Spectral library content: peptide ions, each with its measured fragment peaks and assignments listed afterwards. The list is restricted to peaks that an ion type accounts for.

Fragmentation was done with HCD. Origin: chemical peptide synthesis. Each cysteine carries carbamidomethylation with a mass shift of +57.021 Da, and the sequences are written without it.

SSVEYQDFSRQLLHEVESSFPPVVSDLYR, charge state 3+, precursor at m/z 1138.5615
[1723.823, 5] <y15+>
[1594.805, 5] <y14+>
[1553.767, 4] <b13+>
[1495.748, 7] <y13+>
[1381.163, 4] <b24++>
[1366.690, 11] <y12+>
[1331.667, 5] <b23++>
[1303.182, 6] <y22++>
[1279.659, 10] <y11+>
[1233.581, 4] <b21++>
[1192.619, 13] <y10+>
[1185.059, 99] <b20++>
[1176.058, 49] <b20-H2O++>
[1132.555, 43] <parent-H2O+++>
[1111.518, 32] <b19++>
[1103.005, 8] <b19-NH3++>
[1102.521, 16] <b19-H2O++>
[1068.009, 18] <b18++>
[1045.568, 100] <y9+>
[1024.485, 35] <b17++>
[987.492, 5] <y17++>
[959.963, 31] <b16++>
[948.513, 5] <y8+>
[930.965, 15] <y16++>
[910.436, 22] <b15++>
[845.908, 15] <b14++>
[653.322, 4] <y5+>
[523.284, 15] <y9++>
[175.118, 5] <y1+>
Chance of being right: 99%

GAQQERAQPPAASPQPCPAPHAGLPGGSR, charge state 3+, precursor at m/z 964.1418
[1518.748, 38] <b15+ iso1>
[1517.746, 32] <b15+>
[1373.673, 59] <y14+>
[1292.633, 58] <b13+>
[1276.616, 8] <y13+>
[1210.091, 55] <b24++ iso1>
[1209.588, 19] <b24++>
[1205.602, 21] <b12+>
[1134.566, 11] <b11+>
[1125.040, 16] <b22++ iso1>
[1124.536, 7] <b22++>
[1116.591, 43] <y12+>
[1111.046, 4] <y23++>
[1019.536, 5] <y11+>
[1012.003, 74] <y21++ iso1>
[1011.503, 35] <y21++>
[972.463, 11] <b19++ iso1>
[971.967, 7] <b19++>
[958.473, 34] <parent-NH3+++>
[948.501, 42] <y10+>
[888.419, 10] <b17++ iso1>
[887.917, 5] <b17++>
[879.430, 10] <y18++ iso1>
[878.928, 6] <y18++>
[869.422, 98] <b8+>
[843.914, 22] <y17++ iso1>
[843.413, 15] <y17++>
[800.398, 76] <y16++ iso1>
[799.896, 47] <y16++>
[759.877, 23] <b15++ iso1>
[759.375, 19] <b15++>
[751.367, 4] <y15++>
[741.364, 6] <b7+>
[714.389, 16] <y8+>
[695.349, 6] <b14++>
[687.842, 100] <y14++ iso1>
[687.341, 99] <y14++>
[646.820, 18] <b13++>
[643.352, 18] <y7+>
[603.305, 13] <b12++>
[558.799, 30] <y12++>
[483.741, 12] <b9++>
[474.754, 31] <y10++>
[473.246, 52] <y5+>
[426.180, 8] <internal PCPA>
[424.219, 9] <internal PPAAS>
[337.187, 6] <internal PPAA>
[258.091, 13] <internal PC>
[230.095, 6] <internal PC-CO>
[226.119, 18] <internal QP>
Chance of being right: 99%